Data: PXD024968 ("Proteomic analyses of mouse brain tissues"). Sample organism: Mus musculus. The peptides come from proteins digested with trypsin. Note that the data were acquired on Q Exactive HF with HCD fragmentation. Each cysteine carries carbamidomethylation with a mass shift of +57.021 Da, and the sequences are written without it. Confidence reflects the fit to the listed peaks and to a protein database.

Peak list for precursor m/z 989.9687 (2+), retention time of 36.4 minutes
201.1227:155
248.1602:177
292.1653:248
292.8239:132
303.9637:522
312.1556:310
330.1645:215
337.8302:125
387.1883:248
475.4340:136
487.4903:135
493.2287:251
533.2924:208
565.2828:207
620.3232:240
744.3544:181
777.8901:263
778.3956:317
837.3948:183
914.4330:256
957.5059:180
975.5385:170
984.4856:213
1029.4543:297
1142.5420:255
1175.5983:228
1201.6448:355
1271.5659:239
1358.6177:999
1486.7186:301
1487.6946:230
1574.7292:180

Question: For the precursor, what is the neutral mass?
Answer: Mass (neutral) 1977.923 Da, computed as (m/z − 1.00728) × 2.

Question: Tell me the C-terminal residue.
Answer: The residue is lysine (K).

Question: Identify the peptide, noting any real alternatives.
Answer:
1. LSEYKSELDYMSKEEK [very strong, 99%]

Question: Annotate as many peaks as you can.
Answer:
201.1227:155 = b2
248.1602:177 = ?
292.1653:248 = internal-YK
292.8239:132 = ?
303.9637:522 = ?
312.1556:310 = b3-H2O
330.1645:215 = b3
337.8302:125 = ?
387.1883:248 = y3-H2O
475.4340:136 = ?
487.4903:135 = ?
493.2287:251 = b4
533.2924:208 = y4
565.2828:207 = ?
620.3232:240 = y5
744.3544:181 = ?
777.8901:263 = ?
778.3956:317 = ?
837.3948:183 = b7
914.4330:256 = y7
957.5059:180 = ?
975.5385:170 = ?
984.4856:213 = ?
1029.4543:297 = y8
1142.5420:255 = y9
1175.5983:228 = ?
1201.6448:355 = ?
1271.5659:239 = y10
1358.6177:999 = y11
1486.7186:301 = y12
1487.6946:230 = ?
1574.7292:180 = b13

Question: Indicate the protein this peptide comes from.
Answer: Titin (Ttn, A2ASS6), residues 34004 to 34019.

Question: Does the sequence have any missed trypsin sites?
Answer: Missed cleavage count: 2; located after K5 and K13.